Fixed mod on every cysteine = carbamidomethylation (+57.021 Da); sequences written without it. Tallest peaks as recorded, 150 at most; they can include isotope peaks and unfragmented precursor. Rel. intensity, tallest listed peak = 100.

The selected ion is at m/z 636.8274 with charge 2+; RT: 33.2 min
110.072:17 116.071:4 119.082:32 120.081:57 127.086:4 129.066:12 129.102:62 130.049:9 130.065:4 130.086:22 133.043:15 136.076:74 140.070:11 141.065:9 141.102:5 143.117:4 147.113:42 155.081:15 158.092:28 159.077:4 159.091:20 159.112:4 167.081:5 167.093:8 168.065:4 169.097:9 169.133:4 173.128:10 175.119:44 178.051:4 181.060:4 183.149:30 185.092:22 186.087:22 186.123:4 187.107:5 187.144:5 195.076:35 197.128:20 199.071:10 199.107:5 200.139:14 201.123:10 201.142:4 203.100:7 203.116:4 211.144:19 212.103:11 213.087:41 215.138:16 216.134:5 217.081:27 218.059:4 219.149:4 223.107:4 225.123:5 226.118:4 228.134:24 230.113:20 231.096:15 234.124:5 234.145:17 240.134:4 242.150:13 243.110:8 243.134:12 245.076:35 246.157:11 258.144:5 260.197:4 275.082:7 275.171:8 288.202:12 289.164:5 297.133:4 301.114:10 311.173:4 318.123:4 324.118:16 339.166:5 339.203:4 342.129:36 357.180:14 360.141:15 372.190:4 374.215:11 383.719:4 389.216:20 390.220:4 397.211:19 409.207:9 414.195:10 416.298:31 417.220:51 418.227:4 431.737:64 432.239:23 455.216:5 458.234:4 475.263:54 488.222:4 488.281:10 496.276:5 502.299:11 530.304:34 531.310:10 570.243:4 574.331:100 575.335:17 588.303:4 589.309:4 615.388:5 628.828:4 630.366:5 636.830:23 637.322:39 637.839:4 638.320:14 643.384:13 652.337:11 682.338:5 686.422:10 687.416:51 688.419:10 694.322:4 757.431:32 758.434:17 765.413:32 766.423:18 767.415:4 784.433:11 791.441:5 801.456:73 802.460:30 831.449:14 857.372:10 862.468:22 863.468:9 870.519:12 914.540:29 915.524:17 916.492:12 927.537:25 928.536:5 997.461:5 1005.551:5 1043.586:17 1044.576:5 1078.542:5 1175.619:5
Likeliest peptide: AGGCGLNLIGANR
ID confidence: good
Formula: C51H89N19O17S
Monoisotopic mass: 1271.6405 Da
Precursor error: -0.2 ppm
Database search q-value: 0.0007
From protein: DNA repair and recombination protein RAD54-like (RAD54L, Q92698)
Measured neutral mass: 1271.640 Da
Peak annotations: y4 = 417.220, y1 = 175.119, y5 = 530.304, y7 = 757.431, a3 = 158.092, y9 = 927.537, parent++ = 636.830, b3 = 186.087, y7 13C = 758.434, imm C(cam) = 133.043, y6 = 643.384, y8 = 870.519, b2 = 129.066, y5 13C = 531.310, y9 13C = 928.536, y2 = 289.164, y4 13C = 418.227

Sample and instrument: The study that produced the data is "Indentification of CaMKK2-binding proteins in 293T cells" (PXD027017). Source organism: Homo sapiens. Experimental condition: strain: HEK293T; material: cells; genotype: Flag empty vector; treatment: pull-down control (Flag empty vector); extract: anti-Flag immunoprecipitate. enzyme=trypsin. Peptides were fragmented with HCD and the spectra were recorded on Q Exactive.